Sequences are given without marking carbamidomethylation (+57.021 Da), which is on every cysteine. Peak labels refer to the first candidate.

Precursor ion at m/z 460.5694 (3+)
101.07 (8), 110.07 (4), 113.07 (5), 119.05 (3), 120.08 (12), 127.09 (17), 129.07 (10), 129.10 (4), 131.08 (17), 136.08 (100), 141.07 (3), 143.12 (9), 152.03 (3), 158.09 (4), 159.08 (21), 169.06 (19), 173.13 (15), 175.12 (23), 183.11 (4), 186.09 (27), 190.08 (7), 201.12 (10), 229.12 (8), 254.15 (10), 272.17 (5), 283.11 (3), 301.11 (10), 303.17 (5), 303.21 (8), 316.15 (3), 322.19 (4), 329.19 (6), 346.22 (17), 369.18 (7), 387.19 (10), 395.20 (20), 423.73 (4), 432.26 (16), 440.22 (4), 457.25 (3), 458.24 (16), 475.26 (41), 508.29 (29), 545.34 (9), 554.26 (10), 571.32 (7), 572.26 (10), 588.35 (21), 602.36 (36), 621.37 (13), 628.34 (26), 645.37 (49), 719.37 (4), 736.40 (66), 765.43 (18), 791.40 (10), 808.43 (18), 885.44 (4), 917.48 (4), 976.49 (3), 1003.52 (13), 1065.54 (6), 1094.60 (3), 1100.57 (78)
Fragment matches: 175.12 [y1 +R], 346.22 [y2 +K(+43.01)], 475.26 [y3 +E], 588.35 [y4 +L], 645.37 [y5 +G], 808.43 [y6 +Y], 159.08 [b2 +AS], 387.19 [b4 +LD], 572.26 [b6 +GQ], 158.09 [y1-NH3], 329.19 [y2-NH3], 457.25 [y3-H2O], 458.24 [y3-NH3], 571.32 [y4-NH3], 628.34 [y5-NH3], 791.40 [y6-NH3], 976.49 [y8-NH3], 141.07 [b2-H2O], 254.15 [b3-H2O], 369.18 [b4-H2O], 554.26 [b6-H2O], 131.08 [a2], 173.13 [internal SL-CO], 183.11 [internal SL-H2O], 186.09 [internal GQ], 201.12 [internal SL], 229.12 [internal LD], 301.11 [internal DGQ], 316.15 [internal SLD], 101.07 [imm. Q], 136.08 [imm. Y]
Best match: ASLDGQYGLEK(+43.01)R
Posterior probability: 90%
Organism: Pseudomonas aeruginosa
Measured neutral mass: 1378.686 Da
Order taken from the database: A1-S2, L3-D4, G5-Q6

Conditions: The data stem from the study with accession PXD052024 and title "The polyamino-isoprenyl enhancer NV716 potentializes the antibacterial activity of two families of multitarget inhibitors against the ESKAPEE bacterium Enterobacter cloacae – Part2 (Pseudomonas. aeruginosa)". The sample material stems from Pseudomonas aeruginosa BWHPSA046. Recorded for this sample: strain: PAO1; material: total cell lysate; extract: streptavidin enrichment of desthiobiotin-clicked proteins. Peptides were produced with trypsin as the protease. Instrument | Q Exactive Plus. The software merged each recognised isotope cluster into one peak at charge 1.